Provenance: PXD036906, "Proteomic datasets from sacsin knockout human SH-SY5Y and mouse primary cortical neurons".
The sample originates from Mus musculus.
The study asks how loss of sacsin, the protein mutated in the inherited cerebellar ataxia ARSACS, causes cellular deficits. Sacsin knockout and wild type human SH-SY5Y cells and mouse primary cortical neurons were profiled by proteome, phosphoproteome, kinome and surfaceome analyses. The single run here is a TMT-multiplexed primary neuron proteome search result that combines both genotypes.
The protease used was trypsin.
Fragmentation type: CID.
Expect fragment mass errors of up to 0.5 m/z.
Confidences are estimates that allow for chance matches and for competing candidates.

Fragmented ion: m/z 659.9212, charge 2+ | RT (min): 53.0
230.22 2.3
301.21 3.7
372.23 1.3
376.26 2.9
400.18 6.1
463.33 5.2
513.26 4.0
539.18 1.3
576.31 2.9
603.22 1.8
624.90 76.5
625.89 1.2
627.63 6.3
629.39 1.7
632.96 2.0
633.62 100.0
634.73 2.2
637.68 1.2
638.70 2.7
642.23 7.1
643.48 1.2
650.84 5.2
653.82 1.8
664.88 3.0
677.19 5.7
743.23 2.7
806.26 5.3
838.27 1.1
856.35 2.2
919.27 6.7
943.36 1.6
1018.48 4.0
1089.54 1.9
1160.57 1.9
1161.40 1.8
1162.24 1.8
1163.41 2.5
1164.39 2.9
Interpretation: (tmt)-AVIETLSK(tmt), very high, 99%
Modified residues: a TMT 6/10/11-plex tag on the N-terminus and a TMT 6/10/11-plex tag on K8
Error: +0.4 ppm
Share of listed intensity explained: 22%
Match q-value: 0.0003
Protein: Membrane associated guanylate kinase-like protein (Mpp3, Q6XE40)
Residues: 567-574
Measured neutral mass: 1317.828 Da
Peaks accounted for: 301.21 [b1], 376.26 [y1], 400.18 [b2], 463.33 [y2], 513.26 [b3], 576.31 [y3], 642.23 [b4], 650.84 [p-H2O(2+)], 677.19 [y4], 743.23 [b5], 806.26 [y5], 856.35 [b6], 919.27 [y6], 1018.48 [y7]